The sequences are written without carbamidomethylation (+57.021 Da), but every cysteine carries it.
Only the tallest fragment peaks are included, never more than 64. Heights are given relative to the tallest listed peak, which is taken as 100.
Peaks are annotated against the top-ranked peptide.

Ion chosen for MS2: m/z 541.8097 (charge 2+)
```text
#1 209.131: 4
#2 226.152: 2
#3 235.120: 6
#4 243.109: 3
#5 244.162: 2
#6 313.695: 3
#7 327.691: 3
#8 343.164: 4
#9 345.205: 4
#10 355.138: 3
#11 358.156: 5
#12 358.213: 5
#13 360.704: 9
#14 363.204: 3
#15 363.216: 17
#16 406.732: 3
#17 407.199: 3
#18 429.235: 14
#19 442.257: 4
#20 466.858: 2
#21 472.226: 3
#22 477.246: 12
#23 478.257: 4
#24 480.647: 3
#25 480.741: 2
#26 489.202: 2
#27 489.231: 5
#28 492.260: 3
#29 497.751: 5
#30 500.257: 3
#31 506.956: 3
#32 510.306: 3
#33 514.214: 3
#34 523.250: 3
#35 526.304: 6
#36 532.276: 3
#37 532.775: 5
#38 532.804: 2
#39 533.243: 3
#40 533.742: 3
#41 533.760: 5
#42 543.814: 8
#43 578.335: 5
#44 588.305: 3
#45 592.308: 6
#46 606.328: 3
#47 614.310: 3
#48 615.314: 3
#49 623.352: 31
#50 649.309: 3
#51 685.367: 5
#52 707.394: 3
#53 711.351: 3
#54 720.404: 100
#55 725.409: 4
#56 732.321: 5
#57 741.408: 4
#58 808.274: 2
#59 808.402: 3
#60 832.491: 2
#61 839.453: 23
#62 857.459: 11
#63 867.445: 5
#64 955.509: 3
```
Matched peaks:
209.13: b2-NH3
226.15: b2
235.12: PH internal
244.16: y2
327.69: b6++
345.21: b3-H2O
358.21: y3
360.70: y7++
363.20: b7++
363.22: b3
429.24: y8++
442.26: b4-H2O
477.25: PPPAN internal
526.30: y5
532.80: precursor-H2O++
606.33: y6-NH3
623.35: y6
707.39: b7-H2O
720.40: y7
725.41: b7
839.45: b8
857.46: y8
Leading candidate: KPHPPPANPK
Estimated probability: 0.98
Also possible: n/a
PTMs: none
Explained intensity: 65%
Cleavages seen: 7 of 9
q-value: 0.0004
Observed mass: 1081.605 Da
Order not shown by the fragments: K1-P2, P9-K10

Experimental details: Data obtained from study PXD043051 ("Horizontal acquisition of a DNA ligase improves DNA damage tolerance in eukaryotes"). Species: Adineta vaga. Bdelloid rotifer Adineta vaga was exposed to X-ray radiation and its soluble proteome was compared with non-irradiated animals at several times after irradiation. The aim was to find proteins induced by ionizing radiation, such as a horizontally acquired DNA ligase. Conditions of this sample: material: whole animal soluble protein extract. The digest was prepared with trypsin. The data come from timsTOF Pro.